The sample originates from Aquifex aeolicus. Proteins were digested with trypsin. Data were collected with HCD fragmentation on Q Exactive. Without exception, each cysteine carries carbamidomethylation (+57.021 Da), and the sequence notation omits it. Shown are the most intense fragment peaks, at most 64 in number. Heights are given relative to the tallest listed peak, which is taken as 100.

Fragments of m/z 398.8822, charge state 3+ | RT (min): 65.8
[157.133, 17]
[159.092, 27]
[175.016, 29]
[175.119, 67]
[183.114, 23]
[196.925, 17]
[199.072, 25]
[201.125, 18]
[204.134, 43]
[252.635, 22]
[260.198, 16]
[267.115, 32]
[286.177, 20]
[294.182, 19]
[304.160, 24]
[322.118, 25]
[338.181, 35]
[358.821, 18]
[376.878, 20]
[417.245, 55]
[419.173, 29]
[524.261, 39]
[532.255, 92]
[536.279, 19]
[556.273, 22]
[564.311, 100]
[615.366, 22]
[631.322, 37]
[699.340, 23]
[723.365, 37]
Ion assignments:
175.119  y1
304.160  y2
417.245  y3
419.173  b3
532.255  b4
564.311  y4
631.322  b5
Peptide call: M[+15.9949]RDIVFIER, very strong
Chemical formula: C52H87N15O15S
Calculated monoisotopic mass: 1193.6227 Da
Precursor error: +1.7 ppm
Matched intensity: 42%
Cleavages seen: 6 of 8
From protein: Polyamine aminopropyltransferase 1 (speE1, O66473)
Precursor neutral mass: 1193.625 Da
Stretches of unproven order: M1-D3